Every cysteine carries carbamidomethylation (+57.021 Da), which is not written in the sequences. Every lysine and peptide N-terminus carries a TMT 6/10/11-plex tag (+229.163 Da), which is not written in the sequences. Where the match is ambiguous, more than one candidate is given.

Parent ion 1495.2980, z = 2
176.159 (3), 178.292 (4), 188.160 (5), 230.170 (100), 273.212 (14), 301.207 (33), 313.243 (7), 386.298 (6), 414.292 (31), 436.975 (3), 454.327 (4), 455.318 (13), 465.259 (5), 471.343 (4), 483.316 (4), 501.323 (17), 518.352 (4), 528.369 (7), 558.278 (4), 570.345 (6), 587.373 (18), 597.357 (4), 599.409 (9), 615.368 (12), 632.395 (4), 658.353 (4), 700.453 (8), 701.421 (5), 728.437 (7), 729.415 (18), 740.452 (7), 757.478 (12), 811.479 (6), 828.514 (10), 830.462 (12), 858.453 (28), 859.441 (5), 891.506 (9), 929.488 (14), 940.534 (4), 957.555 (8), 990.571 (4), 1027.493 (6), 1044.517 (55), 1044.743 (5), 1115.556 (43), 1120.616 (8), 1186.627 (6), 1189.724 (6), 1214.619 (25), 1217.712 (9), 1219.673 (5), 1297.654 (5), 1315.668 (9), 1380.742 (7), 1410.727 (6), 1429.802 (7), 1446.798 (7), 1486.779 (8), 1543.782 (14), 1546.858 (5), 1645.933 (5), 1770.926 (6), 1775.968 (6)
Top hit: AISNNEADAVTLDGGLVYEAGLKPN, 0.99
Modifications: only the fixed ones
Theoretical neutral mass: 2988.5810 Da
Error: +0.2 ppm
Explained intensity: 85%
Backbone bonds with an ion: 20 of 24
Observed mass: 2988.581 Da
Cleavage: one end was not made by the enzyme
Residues the ladder does not order: L12-D13, G14-L16, P24-N25
Peak identities:
ion	m/z
y3+	587.373
y4+	700.453
y5+	757.478
y6+	828.514
y7+	957.555
y8+	1120.616
y9+	1219.673
y12+	1446.798
y15+	1775.968
b1+	301.207
b2+	414.292
b3+	501.323
b4+	615.368
b5+	729.415
b6+	858.453
b7+	929.488
b8+	1044.517
b9+	1115.556
b10+	1214.619
b11+	1315.668
b13+	1543.782
b16+	1770.926
b23++	1380.742
y3-NH3+	570.345
y5-NH3+	740.452
y6-NH3+	811.479
y7-NH3+	940.534
y12-NH3+	1429.802
b3-H2O+	483.316
b4-H2O+	597.357
b8-NH3+	1027.493
b11-H2O+	1297.654
b12-H2O+	1410.727
a1+	273.212
a2+	386.298
a6+	830.462
a10+	1186.627
p-NH3++	1486.779
int. KP	455.318
int. GLK	528.369
int. AGLK	599.409
cleaved tag	230.170

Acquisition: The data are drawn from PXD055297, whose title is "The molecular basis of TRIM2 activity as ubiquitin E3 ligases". Species in the dataset: Homo sapiens and Mus musculus. Sample conditions: method: TMT isobaric labelling, high pH reversed-phase fractionation, nanoLC-MS/MS DDA; fraction: fraction 11. The digesting enzyme was trypsin. How were the ions fragmented? By HCD.